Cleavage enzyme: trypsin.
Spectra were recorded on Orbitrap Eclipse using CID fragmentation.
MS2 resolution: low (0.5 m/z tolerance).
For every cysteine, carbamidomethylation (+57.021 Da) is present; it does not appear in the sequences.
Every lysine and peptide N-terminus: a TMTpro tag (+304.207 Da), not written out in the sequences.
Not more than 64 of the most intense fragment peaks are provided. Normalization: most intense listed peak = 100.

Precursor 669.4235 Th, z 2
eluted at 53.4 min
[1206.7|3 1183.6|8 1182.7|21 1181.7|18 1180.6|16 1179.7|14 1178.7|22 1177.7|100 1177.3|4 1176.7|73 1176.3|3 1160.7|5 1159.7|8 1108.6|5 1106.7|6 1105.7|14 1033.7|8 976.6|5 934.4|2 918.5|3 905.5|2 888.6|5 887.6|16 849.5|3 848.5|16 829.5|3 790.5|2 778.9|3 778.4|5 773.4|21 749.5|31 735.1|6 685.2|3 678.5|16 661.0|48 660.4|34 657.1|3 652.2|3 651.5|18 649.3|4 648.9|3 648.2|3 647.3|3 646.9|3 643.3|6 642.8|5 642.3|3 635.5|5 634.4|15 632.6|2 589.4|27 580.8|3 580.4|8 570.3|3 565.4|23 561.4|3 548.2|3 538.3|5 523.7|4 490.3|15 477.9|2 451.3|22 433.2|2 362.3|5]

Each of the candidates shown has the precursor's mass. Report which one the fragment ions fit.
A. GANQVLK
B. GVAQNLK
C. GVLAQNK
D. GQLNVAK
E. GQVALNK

Chosen: E (GQVALNK).

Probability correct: 99%
Interpreted peaks: 362.3 b1, 433.2 y1-H2O, 451.3 y1, 490.3 b2, 561.4 a3, 565.4 y2, 589.4 b3, 642.3 b4-H2O, 643.3 b4-NH3, 678.5 y3, 749.5 y4, 773.4 b5, 848.5 y5, 849.5 y5 isotope, 887.6 b6, 888.6 b6 isotope, 976.6 y6